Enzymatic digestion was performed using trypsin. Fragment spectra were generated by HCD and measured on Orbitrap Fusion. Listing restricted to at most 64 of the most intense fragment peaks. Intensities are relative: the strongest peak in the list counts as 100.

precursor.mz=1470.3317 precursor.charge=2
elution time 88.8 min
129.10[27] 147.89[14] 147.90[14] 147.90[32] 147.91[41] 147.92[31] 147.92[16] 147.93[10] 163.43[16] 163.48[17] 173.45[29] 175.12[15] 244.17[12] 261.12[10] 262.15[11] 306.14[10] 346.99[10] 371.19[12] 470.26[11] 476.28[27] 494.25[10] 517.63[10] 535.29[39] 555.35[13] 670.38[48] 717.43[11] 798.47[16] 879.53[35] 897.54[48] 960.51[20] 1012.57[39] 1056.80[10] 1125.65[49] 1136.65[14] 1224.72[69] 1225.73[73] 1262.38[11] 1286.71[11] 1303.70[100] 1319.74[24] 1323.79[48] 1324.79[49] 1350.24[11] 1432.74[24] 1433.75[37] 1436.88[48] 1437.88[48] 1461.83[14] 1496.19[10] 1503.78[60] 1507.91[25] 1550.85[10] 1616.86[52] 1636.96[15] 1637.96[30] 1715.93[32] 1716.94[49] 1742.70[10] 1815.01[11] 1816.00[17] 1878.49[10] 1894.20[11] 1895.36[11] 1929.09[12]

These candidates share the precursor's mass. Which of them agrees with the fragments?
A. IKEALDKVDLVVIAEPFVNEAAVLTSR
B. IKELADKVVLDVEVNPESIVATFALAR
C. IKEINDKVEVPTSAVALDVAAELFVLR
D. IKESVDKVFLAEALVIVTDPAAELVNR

(A)
Compare the matched b and y ions: 22 for A, 9 for B, 1 for C and 1 for D.

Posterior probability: 99%
Fragment annotation: y1 (175.12); y2 (262.15); internal EAAV (371.19); y4 (476.28); b5 (555.35); b6 (670.38); y7 (717.43); b7 (798.47); b8-H2O (879.53); b8 (897.54); y9 (960.51); b9 (1012.57); b10 (1125.65); b11 (1224.72); b11 isotope (1225.73); y12 (1303.70); b12 (1323.79); b12 isotope (1324.79); y13 (1432.74); y13 isotope (1433.75); b13 (1436.88); b13 isotope (1437.88); p-NH3 2+ (1461.83); y14 (1503.78); b14 (1507.91); y15 (1616.86); b15 (1636.96); y16 (1715.93); y16 isotope (1716.94); y17 (1815.01); y17 isotope (1816.00)